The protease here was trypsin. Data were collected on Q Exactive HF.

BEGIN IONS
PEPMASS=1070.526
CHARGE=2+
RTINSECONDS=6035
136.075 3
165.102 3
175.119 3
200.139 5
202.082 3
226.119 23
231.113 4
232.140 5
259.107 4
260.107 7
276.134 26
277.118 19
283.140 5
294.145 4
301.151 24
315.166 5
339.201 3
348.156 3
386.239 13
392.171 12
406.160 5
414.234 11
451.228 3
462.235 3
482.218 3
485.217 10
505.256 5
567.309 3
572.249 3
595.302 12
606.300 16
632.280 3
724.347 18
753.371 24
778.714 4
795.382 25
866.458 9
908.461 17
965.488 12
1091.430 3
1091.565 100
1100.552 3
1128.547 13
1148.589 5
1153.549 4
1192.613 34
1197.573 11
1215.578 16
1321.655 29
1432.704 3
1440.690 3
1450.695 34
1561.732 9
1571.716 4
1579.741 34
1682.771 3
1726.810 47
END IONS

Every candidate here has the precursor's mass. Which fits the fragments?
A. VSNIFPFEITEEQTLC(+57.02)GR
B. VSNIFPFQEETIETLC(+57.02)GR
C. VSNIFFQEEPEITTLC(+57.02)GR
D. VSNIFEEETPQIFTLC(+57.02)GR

Answer: D, VSNIFEEETPQIFTLC(+57.02)GR.

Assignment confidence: 99%
Peak assignments: y1 = 175.12, y2 = 232.14, y3 = 392.17, y4 = 505.26, y5 = 606.30, y6 = 753.37, y7 = 866.46, y9 = 1091.57, y10 = 1192.61, y11 = 1321.66, y12 = 1450.70, y13 = 1579.74, y14 = 1726.81, b3 = 301.15, b4 = 414.23, y13-H2O = 1561.73, b3-H2O = 283.14, a4 = 386.24, internal-SN = 202.08, internal-PQ = 226.12, internal-FE-H2O = 259.11, internal-FE = 277.12, internal-SNI = 315.17, internal-PQI = 339.20, internal-FEE = 406.16, internal-SNIF = 462.24